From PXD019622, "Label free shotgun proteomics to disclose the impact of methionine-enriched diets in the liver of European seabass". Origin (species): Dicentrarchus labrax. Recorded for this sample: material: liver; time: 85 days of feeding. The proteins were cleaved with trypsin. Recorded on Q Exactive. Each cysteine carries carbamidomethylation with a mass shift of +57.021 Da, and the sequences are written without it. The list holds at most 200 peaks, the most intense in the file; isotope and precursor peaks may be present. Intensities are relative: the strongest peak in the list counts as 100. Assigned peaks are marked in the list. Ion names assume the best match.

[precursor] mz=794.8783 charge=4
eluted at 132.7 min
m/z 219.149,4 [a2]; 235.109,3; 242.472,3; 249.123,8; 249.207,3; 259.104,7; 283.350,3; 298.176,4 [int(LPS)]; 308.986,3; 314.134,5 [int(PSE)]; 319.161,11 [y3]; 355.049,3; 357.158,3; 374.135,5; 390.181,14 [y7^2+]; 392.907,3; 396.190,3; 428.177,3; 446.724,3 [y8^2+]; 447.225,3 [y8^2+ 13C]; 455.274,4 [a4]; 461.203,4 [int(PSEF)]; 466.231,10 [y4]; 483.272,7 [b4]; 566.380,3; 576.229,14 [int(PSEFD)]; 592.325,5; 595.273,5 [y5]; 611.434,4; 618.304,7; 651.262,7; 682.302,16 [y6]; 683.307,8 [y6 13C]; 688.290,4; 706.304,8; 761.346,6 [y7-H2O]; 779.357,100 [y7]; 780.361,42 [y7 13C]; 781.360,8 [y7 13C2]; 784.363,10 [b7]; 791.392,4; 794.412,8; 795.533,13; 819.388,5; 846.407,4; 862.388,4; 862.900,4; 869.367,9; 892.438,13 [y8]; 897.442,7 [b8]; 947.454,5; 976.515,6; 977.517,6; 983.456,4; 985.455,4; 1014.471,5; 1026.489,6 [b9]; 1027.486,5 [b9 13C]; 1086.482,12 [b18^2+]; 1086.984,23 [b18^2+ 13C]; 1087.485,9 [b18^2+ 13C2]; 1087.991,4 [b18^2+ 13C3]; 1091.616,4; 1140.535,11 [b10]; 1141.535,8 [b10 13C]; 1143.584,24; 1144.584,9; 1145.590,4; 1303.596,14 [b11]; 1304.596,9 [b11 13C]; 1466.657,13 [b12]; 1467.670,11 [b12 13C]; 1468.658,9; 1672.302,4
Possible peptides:
1. VFVHGDELENYYKEFDADILPSEFDGK, probability 90%
PTMs: none | Molecular formula: C146H206N32O48 | Mass error: +5.6 ppm | Share of listed intensity explained: 66% | Protein match: Retinaldehyde binding protein 1b (rlbp1b, A0A8C4GFL1) | Neutral mass: 3175.484 Da